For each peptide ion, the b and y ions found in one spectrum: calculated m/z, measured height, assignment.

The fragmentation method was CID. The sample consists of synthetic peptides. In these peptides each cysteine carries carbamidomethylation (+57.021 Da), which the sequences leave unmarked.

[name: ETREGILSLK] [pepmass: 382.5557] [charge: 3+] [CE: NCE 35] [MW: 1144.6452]
#Peak m/z | I | Annotation
130.602 | 1.5 | y2 2+
147.113 | 3.5 | y1
174.118 | 1.5 | y3 2+
194.103 | 0.1 | b3 2+
230.660 | 58.8 | y4 2+
231.098 | 58.8 | b2
258.624 | 0.4 | b4 2+
260.197 | 5.6 | y2
287.135 | 5.3 | b5 2+
287.202 | 5.3 | y5 2+
315.713 | 4.0 | y6 2+
347.229 | 49.0 | y3
380.234 | 0.1 | y7 2+
387.199 | 1.6 | b3
443.735 | 2.3 | b8 2+
458.285 | 2.1 | y8 2+
460.313 | 100.0 | y4
500.277 | 0.9 | b9 2+
508.809 | 1.2 | y9 2+
516.241 | 9.9 | b4
573.263 | 3.5 | b5
573.397 | 3.5 | y5
630.419 | 1.2 | y6
686.347 | 1.3 | b6
886.463 | 0.1 | b8
$$$$

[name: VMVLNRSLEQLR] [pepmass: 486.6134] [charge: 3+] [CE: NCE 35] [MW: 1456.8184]
#Peak m/z | I | Annotation
175.119 | 2.0 | y1
208.634 | 0.3 | y3 2+
231.116 | 69.2 | b2
273.156 | 0.7 | y4 2+
288.203 | 2.3 | y2
329.698 | 1.3 | y5 2+
330.185 | 17.6 | b3
357.210 | 4.8 | b6 2+
373.214 | 1.4 | y6 2+
400.726 | 3.3 | b7 2+
416.262 | 7.5 | y3
443.269 | 11.9 | b4
451.264 | 4.8 | y7 2+
457.268 | 10.4 | b8 2+
508.286 | 29.2 | y8 2+
521.789 | 3.8 | b9 2+
545.304 | 20.7 | y4
557.312 | 1.7 | b5
564.828 | 100.0 | y9 2+
585.819 | 2.3 | b10 2+
642.361 | 1.3 | b11 2+
658.388 | 5.1 | y5
679.882 | 81.8 | y11 2+
713.413 | 1.1 | b6
745.420 | 4.4 | y6
800.445 | 1.8 | b7
913.529 | 1.0 | b8
1015.564 | 0.1 | y8
1042.571 | 0.1 | b9
1128.648 | 0.1 | y9
1170.630 | 0.1 | b10
$$$$

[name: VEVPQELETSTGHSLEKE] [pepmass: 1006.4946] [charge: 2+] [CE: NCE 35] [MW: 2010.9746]
#Peak m/z | I | Annotation
328.187 | 1.0 | b3
405.198 | 1.3 | y3
425.239 | 0.5 | b4
494.241 | 0.2 | y9 2+
518.282 | 1.6 | y4
553.298 | 0.7 | b5
605.314 | 4.4 | y5
609.286 | 0.2 | y11 2+
665.828 | 0.6 | y12 2+
682.341 | 1.9 | b6
704.341 | 0.4 | b13 2+
730.349 | 3.9 | y13 2+
742.373 | 5.6 | y6
794.378 | 1.2 | y14 2+
795.425 | 3.3 | b7
799.394 | 3.9 | y7
804.399 | 1.0 | b15 2+
842.905 | 100.0 | y15 2+
868.921 | 2.2 | b16 2+
892.439 | 27.8 | y16 2+
900.442 | 4.5 | y8
924.467 | 5.6 | b8
932.968 | 13.3 | b17 2+
956.960 | 2.2 | y17 2+
987.474 | 4.7 | y9
1025.515 | 0.9 | b9
1088.522 | 10.2 | y10
1112.547 | 0.7 | b10
1213.595 | 0.5 | b11
1217.564 | 7.3 | y11
1270.616 | 1.8 | b12
1330.649 | 6.9 | y12
1407.675 | 5.1 | b13
1459.691 | 4.4 | y13
1494.707 | 1.9 | b14
1587.750 | 0.5 | y14
1607.791 | 2.3 | b15
1684.802 | 5.7 | y15
1736.834 | 3.1 | b16
1783.871 | 0.4 | y16
1864.929 | 0.1 | b17
$$$$

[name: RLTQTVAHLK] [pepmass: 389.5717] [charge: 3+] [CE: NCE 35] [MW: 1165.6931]
#Peak m/z | I | Annotation
135.600 | 0.1 | b2 2+
147.113 | 3.2 | y1
186.124 | 0.2 | b3 2+
199.132 | 1.9 | y3 2+
234.650 | 6.2 | y4 2+
250.153 | 3.5 | b4 2+
260.197 | 8.7 | y2
270.192 | 7.8 | b2
284.184 | 15.1 | y5 2+
300.677 | 13.7 | b5 2+
334.708 | 10.9 | y6 2+
350.211 | 4.0 | b6 2+
371.240 | 14.9 | b3
385.730 | 0.3 | b7 2+
397.256 | 7.1 | y3
449.261 | 0.6 | y8 2+
454.259 | 9.7 | b8 2+
468.293 | 100.0 | y4
499.299 | 27.6 | b4
505.803 | 0.6 | y9 2+
510.801 | 13.3 | b9 2+
567.361 | 31.7 | y5
600.346 | 28.6 | b5
668.409 | 18.4 | y6
699.415 | 1.8 | b6
770.452 | 1.3 | b7
796.468 | 0.1 | y7
897.515 | 0.1 | y8
907.511 | 0.1 | b8
$$$$

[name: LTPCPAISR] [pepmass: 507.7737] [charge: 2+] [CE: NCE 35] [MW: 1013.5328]
#Peak m/z | I | Annotation
175.119 | 0.2 | y1
215.139 | 4.1 | b2
262.151 | 0.4 | y2
272.166 | 0.1 | y5 2+
312.192 | 0.1 | b3
352.181 | 0.1 | y6 2+
375.235 | 0.1 | y3
400.708 | 100.0 | y7 2+
446.272 | 0.1 | y4
451.232 | 0.8 | y8 2+
472.222 | 0.7 | b4
543.325 | 1.7 | y5
569.275 | 0.1 | b5
640.312 | 0.2 | b6
703.356 | 0.3 | y6
753.396 | 0.3 | b7
800.408 | 12.5 | y7
840.428 | 0.2 | b8
901.456 | 0.1 | y8
$$$$

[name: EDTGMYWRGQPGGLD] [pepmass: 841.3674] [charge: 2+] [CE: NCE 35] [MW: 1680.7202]
#Peak m/z | I | Annotation
245.077 | 0.1 | b2
247.129 | 0.4 | y2
304.150 | 0.3 | y3
346.124 | 0.3 | b3
361.172 | 0.7 | y4
400.206 | 0.1 | y8 2+
403.146 | 0.2 | b4
458.225 | 83.2 | y5
493.246 | 0.2 | y9 2+
534.186 | 3.4 | b5
574.778 | 0.7 | y10 2+
586.283 | 1.2 | y6
612.759 | 0.8 | b10 2+
640.298 | 0.4 | y11 2+
643.305 | 4.3 | y7
661.285 | 0.9 | b11 2+
668.809 | 0.7 | y12 2+
689.796 | 1.6 | b12 2+
697.250 | 5.4 | b6
718.307 | 6.0 | b13 2+
719.333 | 8.1 | y13 2+
774.849 | 41.4 | b14 2+
776.846 | 1.5 | y14 2+
799.406 | 10.1 | y8
883.329 | 4.2 | b7
985.485 | 14.6 | y9
1039.430 | 8.4 | b8
1096.452 | 3.4 | b9
1148.548 | 13.2 | y10
1224.510 | 100.0 | b10
1279.589 | 1.3 | y11
1321.563 | 0.5 | b11
1336.610 | 1.9 | y12
1378.584 | 1.9 | b12
1435.606 | 1.4 | b13
$$$$

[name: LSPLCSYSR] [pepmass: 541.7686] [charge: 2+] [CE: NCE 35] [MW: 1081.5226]
#Peak m/z | I | Annotation
175.119 | 0.1 | y1
201.123 | 1.9 | b2
262.151 | 0.5 | y2
298.176 | 0.2 | b3
336.642 | 0.1 | y5 2+
393.184 | 0.3 | y6 2+
411.260 | 0.7 | b4
425.214 | 0.3 | y3
441.711 | 100.0 | y7 2+
485.227 | 2.5 | y8 2+
512.246 | 1.6 | y4
571.291 | 0.8 | b5
658.323 | 0.3 | b6
672.277 | 2.7 | y5
785.361 | 0.6 | y6
821.386 | 0.4 | b7
882.414 | 9.2 | y7
908.418 | 0.1 | b8
969.446 | 0.2 | y8
$$$$

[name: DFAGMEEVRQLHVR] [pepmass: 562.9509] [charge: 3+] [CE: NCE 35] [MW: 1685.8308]
#Peak m/z | I | Annotation
175.119 | 1.3 | y1
206.127 | 0.1 | y3 2+
263.103 | 12.9 | b2
274.187 | 0.3 | y2
326.698 | 0.2 | y5 2+
334.140 | 4.0 | b3
391.161 | 1.5 | b4
404.749 | 2.2 | y6 2+
411.246 | 1.6 | y3
454.283 | 2.1 | y7 2+
518.232 | 0.4 | b9 2+
518.804 | 3.4 | y8 2+
522.202 | 1.5 | b5
582.261 | 0.9 | b10 2+
583.325 | 9.8 | y9 2+
638.803 | 0.9 | b11 2+
648.846 | 7.4 | y10 2+
651.244 | 0.6 | b6
652.389 | 0.6 | y5
677.356 | 52.0 | y11 2+
707.333 | 0.9 | b12 2+
712.875 | 100.0 | y12 2+
756.867 | 1.0 | b13 2+
780.287 | 0.7 | b7
786.409 | 0.4 | y13 2+
808.490 | 0.1 | y6
879.355 | 0.4 | b8
907.558 | 0.1 | y7
1035.456 | 0.1 | b9
1163.515 | 0.2 | b10
1165.644 | 0.1 | y9
1276.599 | 0.1 | b11
$$$$

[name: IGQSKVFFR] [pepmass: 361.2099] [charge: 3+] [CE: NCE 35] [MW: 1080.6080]
#Peak m/z | I | Annotation
161.597 | 0.1 | y2 2+
171.113 | 7.8 | b2
175.119 | 6.9 | y1
235.132 | 4.7 | y3 2+
257.653 | 1.7 | b5 2+
284.666 | 6.4 | y4 2+
299.171 | 6.7 | b3
307.187 | 2.8 | b6 2+
322.187 | 6.9 | y2
348.713 | 5.4 | y5 2+
380.721 | 0.8 | b7 2+
386.203 | 1.6 | b4
392.229 | 10.6 | y6 2+
454.255 | 2.4 | b8 2+
456.259 | 23.7 | y7 2+
469.256 | 10.5 | y3
484.769 | 100.0 | y8 2+
514.298 | 3.1 | b5
568.324 | 2.5 | y4
613.367 | 1.1 | b6
696.419 | 0.2 | y5
760.435 | 0.1 | b7
783.451 | 0.3 | y6
$$$$

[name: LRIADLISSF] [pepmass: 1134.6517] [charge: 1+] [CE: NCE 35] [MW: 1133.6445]
#Peak m/z | I | Annotation
340.150 | 0.2 | y3
383.277 | 1.3 | b3
453.234 | 0.8 | y4
454.314 | 4.6 | b4
566.318 | 0.8 | y5
569.341 | 100.0 | b5
681.345 | 0.5 | y6
682.425 | 8.2 | b6
752.383 | 1.7 | y7
795.509 | 7.7 | b7
865.467 | 1.7 | y8
882.541 | 4.5 | b8
969.573 | 15.7 | b9
1021.568 | 1.7 | y9
$$$$

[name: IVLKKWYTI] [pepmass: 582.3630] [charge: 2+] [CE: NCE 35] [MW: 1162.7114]
#Peak m/z | I | Annotation
213.160 | 36.0 | b2
233.150 | 19.3 | y2
291.721 | 1.5 | b5 2+
326.244 | 9.9 | b3
396.213 | 5.8 | y3
419.745 | 10.0 | y6 2+
454.339 | 5.0 | b4
466.292 | 4.9 | b7 2+
476.287 | 100.0 | y7 2+
582.434 | 3.1 | b5
710.387 | 36.6 | y5
768.513 | 13.3 | b6
838.482 | 41.1 | y6
931.576 | 53.7 | b7
951.566 | 80.6 | y7
1032.624 | 4.3 | b8
1050.635 | 5.6 | y8
$$$$

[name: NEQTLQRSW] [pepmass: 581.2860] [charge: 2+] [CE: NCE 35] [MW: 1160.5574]
#Peak m/z | I | Annotation
205.097 | 21.7 | y1
244.093 | 27.7 | b2
292.129 | 56.5 | y2
345.190 | 0.9 | y5 2+
372.151 | 33.3 | b3
395.714 | 1.3 | y6 2+
435.725 | 12.0 | b7 2+
448.230 | 100.0 | y3
459.743 | 22.4 | y7 2+
473.199 | 33.7 | b4
479.241 | 54.4 | b8 2+
524.265 | 11.1 | y8 2+
576.289 | 53.6 | y4
586.283 | 8.1 | b5
689.373 | 50.6 | y5
714.342 | 30.4 | b6
790.421 | 70.8 | y6
870.443 | 85.0 | b7
918.479 | 69.4 | y7
957.475 | 76.4 | b8
$$$$

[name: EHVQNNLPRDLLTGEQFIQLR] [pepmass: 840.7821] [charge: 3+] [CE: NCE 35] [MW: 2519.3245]
#Peak m/z | I | Annotation
247.622 | 0.2 | b4 2+
265.176 | 0.6 | y4 2+
267.109 | 14.6 | b2
288.203 | 13.3 | y2
304.643 | 0.4 | b5 2+
366.177 | 17.9 | b3
402.740 | 0.9 | y6 2+
416.262 | 44.0 | y3
418.206 | 0.8 | b7 2+
467.261 | 0.9 | y7 2+
494.236 | 5.1 | b4
529.346 | 36.9 | y4
544.783 | 4.2 | b9 2+
546.296 | 6.5 | y9 2+
602.297 | 13.5 | b10 2+
602.838 | 13.5 | y10 2+
608.279 | 5.6 | b5
659.380 | 34.0 | y11 2+
676.414 | 49.9 | y5
715.381 | 43.7 | b12 2+
722.322 | 4.4 | b6
765.905 | 38.4 | b13 2+
794.416 | 15.1 | b14 2+
794.944 | 15.1 | y13 2+
804.473 | 45.9 | y6
835.406 | 3.0 | b7
858.937 | 19.5 | b15 2+
900.012 | 17.7 | y15 2+
922.966 | 10.7 | b16 2+
932.458 | 2.7 | b8
933.515 | 26.0 | y7
990.537 | 85.7 | y8
1053.042 | 39.0 | b18 2+
1088.560 | 1.5 | b9
1091.584 | 100.0 | y9
1196.148 | 1.0 | y20 2+
1203.587 | 0.8 | b10
1204.668 | 28.0 | y10
1316.671 | 2.2 | b11
1317.753 | 10.7 | y11
1429.755 | 4.4 | b12
1432.779 | 5.0 | y12
1530.802 | 0.6 | b13
1587.824 | 0.7 | b14
1716.866 | 0.6 | b15
$$$$